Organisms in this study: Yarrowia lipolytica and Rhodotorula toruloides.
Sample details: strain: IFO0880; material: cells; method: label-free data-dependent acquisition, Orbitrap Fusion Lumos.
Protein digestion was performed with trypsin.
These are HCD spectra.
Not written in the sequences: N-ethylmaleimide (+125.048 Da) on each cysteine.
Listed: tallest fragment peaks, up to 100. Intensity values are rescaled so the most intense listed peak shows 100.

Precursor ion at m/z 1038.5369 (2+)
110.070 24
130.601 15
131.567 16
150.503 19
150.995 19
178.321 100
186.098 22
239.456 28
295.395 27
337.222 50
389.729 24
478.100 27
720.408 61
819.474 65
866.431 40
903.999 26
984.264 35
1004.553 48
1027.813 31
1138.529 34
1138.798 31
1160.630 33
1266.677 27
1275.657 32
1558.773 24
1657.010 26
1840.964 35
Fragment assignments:
720.408,b_7
819.474,b_8 +V
1004.553,b_10 +GQ
1160.630,b_12 +GV
1275.657,b_13 +D
866.431,b_17²⁺
110.070,imm H
Possible sequences: {"LAIVHDAVGQGVDLNNDLAAA": "90%"}
Modified residues: none
Elemental formula: C89H146N26O31
Precursor mass error: -2.6 ppm
Precursor neutral mass: 2075.059 Da
Termini: one end was not made by the enzyme
Stretches of unproven order: L1-A7, G9-Q10, G11-V12, L14-D17, L18-A21